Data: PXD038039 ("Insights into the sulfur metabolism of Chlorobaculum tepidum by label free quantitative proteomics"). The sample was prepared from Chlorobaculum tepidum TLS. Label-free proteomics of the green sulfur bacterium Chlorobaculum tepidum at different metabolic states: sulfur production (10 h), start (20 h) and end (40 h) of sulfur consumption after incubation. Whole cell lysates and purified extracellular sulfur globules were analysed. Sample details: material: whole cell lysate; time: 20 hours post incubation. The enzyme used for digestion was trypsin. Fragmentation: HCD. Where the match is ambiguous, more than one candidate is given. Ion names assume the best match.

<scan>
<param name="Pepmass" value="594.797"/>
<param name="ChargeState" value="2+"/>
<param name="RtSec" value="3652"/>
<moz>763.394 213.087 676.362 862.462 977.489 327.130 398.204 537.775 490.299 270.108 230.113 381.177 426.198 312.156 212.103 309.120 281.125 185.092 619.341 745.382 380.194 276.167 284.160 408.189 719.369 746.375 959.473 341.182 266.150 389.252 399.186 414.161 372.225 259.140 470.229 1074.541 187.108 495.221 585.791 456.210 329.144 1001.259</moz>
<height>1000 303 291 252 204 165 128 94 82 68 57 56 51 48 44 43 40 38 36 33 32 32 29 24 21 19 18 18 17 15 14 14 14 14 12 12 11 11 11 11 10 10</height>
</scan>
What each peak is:
185.092 → PD-CO internal
187.108 → VS internal
212.103 → b3
213.087 → PD internal
259.140 → y2-NH3
270.108 → GPD internal
276.167 → y2
309.120 → b4-H2O
312.156 → PDV internal
327.130 → b4
372.225 → y3-NH3
389.252 → y3
398.204 → a5
399.186 → PDVS internal
408.189 → b5-H2O
426.198 → b5
456.210 → PDVSG internal
490.299 → y4
495.221 → b6-H2O
537.775 → y10++
585.791 → p-H2O++
619.341 → y5
676.362 → y6
745.382 → y7-H2O
746.375 → y7-NH3
763.394 → y7
862.462 → y8
959.473 → y9-H2O
977.489 → y9
1074.541 → y10
Candidate peptides:
1. GGPDVSGETLTR - 99%
Share of listed intensity explained: 91% | Bond coverage: 9 of 11 | From protein: Cytochrome bc complex cytochrome b subunit (petB, Q9F721) | Organism: Chlorobaculum tepidum | Observed mass: 1187.579 Da | Stretches of unproven order: T11-R12